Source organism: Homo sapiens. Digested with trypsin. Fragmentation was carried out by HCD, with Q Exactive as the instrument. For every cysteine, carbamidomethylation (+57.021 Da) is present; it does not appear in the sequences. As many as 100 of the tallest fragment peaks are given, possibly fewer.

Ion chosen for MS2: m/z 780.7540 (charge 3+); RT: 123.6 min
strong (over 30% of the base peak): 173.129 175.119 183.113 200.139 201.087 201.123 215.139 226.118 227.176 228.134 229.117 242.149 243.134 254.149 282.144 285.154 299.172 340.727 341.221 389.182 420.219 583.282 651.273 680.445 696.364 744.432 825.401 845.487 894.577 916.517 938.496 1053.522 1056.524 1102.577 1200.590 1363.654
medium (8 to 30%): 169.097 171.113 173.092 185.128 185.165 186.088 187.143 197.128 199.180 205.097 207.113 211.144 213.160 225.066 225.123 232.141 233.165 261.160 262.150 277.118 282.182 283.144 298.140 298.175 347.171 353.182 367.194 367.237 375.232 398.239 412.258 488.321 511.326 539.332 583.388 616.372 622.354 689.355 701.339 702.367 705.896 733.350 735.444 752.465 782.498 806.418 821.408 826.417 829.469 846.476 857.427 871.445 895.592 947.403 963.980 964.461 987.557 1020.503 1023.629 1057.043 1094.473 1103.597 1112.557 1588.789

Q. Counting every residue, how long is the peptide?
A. 20 residues.

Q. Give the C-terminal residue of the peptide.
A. Arginine [R].

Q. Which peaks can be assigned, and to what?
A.
ion	m/z
b2	171.113
y1	175.119
y2	232.141
y5-H2O(2+)	283.144
b3	285.154
internal ANL	299.172
internal PQY	389.182
b4	398.239
internal ANLL	412.258
y4	420.219
b5	511.326
y5	583.282
b6-NH3	622.354
internal PQYFD	651.273
y6	696.364
b7-NH3	735.444
b7	752.465
y7	825.401
y8	938.496
y9	1053.522
y19-NH3(2+)	1112.557
y10	1200.590
y11	1363.654

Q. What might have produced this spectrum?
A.
1. VANLLQIPQYFDLEIYSTGR (strong, 90%)

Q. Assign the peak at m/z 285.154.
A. The ion at m/z 285.154 is b3, corresponding to the first 3 residues (VAN), charge 1+.

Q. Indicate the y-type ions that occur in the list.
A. y1, y2, y4, y5, y6, y7, y8, y9, y10 and y11.

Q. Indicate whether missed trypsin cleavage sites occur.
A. No missed cleavages.

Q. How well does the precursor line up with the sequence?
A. Calculated m/z 780.7460 implies an error of +10.3 ppm.